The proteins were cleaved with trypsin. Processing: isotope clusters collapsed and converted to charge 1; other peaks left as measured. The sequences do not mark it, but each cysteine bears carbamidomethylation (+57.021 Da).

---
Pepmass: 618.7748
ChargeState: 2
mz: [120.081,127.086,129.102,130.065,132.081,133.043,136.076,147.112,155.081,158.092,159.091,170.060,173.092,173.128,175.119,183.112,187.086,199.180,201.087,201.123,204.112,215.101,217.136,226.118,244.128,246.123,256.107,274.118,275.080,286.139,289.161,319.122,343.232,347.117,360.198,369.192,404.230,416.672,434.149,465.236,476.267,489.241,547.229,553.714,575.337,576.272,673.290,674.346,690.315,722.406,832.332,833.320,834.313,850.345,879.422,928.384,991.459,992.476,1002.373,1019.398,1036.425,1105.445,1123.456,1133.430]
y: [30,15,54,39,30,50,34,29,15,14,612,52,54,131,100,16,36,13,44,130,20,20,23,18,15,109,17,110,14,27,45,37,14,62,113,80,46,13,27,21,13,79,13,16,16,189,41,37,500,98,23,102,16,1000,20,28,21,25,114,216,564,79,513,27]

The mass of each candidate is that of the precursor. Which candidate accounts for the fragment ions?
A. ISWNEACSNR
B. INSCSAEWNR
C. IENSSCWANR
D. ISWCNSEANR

D
Totals of matched b and y ions: 6 for A, 3 for B, 4 for C and 11 for D.

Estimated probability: 0.99
Annotation: 850.35: y7 | 159.09: immonium W | 1036.43: y8 | 1123.46: y9 | 690.32: y6 | 1019.40: y8-NH3 | 576.27: y5 | 173.13: a2 | 201.12: b2 | 360.20: y3 | 274.12: int. SW | 246.12: int. SW-CO | 833.32: y7-NH3 | 175.12: y1 | 369.19: b3-H2O | 489.24: y4 | 1105.45: y9-H2O | 347.12: int. WC | 173.09: int. EA-CO | 133.04: immonium C(cam) | 289.16: y2 | 201.09: int. EA | 673.29: y6-NH3 | 319.12: int. WC-CO | 434.15: int. SWC | 832.33: y7-H2O | 256.11: int. SW-H2O | 183.11: b2-H2O | 553.71: y9-NH3 2+ | 275.08: int. CN | 158.09: y1-NH3 | 547.23: b4 | 416.67: y7-H2O 2+